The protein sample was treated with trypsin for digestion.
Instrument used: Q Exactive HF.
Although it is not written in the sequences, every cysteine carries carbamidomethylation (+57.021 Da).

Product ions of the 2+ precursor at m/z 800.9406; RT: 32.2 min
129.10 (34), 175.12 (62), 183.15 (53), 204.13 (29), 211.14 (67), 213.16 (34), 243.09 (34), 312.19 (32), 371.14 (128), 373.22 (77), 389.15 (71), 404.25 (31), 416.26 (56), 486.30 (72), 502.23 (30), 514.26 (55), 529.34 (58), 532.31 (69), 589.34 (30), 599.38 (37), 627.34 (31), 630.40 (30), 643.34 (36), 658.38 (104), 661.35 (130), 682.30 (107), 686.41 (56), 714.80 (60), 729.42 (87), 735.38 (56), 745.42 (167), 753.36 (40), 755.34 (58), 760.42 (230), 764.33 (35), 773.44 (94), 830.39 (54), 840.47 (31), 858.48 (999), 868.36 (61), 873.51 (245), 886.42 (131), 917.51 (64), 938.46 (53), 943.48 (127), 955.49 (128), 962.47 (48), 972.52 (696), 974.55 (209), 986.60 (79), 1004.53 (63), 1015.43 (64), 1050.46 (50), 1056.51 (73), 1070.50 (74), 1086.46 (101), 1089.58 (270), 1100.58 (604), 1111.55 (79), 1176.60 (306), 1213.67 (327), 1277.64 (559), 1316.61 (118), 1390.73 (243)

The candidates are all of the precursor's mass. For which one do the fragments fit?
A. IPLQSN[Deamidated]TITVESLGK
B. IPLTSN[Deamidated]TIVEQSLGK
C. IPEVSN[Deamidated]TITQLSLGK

B; IPLTSN[Deamidated]TIVEQSLGK. The b and y ion matches total 5 for A, 13 for B and 4 for C.

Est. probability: 0.99
Peak annotations:
204.13: y2
404.25: y4
532.31: y5
661.35: y6
760.42: y7
873.51: y8
974.55: y9
1089.58: y10
1176.60: y11
1277.64: y12
1390.73: y13
211.14: b2
627.34: b6
129.10: y1-18
643.34: y6-18
183.15: a2
312.19: PLT internal